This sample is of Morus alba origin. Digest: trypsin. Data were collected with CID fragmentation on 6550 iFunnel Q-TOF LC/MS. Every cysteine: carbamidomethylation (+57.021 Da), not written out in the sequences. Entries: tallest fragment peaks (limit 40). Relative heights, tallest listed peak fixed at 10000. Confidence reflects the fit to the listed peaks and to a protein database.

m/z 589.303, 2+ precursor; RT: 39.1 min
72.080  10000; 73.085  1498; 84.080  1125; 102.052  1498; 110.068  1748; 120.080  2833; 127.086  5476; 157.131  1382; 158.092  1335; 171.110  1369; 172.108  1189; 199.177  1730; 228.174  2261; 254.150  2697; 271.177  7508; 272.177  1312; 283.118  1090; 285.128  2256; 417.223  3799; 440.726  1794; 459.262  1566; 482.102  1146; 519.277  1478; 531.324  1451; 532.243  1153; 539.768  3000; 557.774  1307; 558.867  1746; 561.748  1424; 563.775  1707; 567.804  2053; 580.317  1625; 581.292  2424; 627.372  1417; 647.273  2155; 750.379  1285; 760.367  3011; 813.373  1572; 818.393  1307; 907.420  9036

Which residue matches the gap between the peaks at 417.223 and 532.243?
The interval measures 115.020 and matches aspartate (D), residue mass 115.027.

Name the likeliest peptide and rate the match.
1. VK(carb)FLDDQNR (90%)

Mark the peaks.
72.080 [imm V], 120.080 [imm F], 158.092 [y1-NH3], 254.150 [b2-NH3], 271.177 [b2], 417.223 [y3], 531.324 [b4], 532.243 [y4], 539.768 [y8++], 647.273 [y5], 760.367 [y6], 907.420 [y7]

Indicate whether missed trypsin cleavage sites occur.
No missed sites.

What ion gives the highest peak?
The signal at m/z 72.080 corresponds to imm V, namely the immonium ion of valine.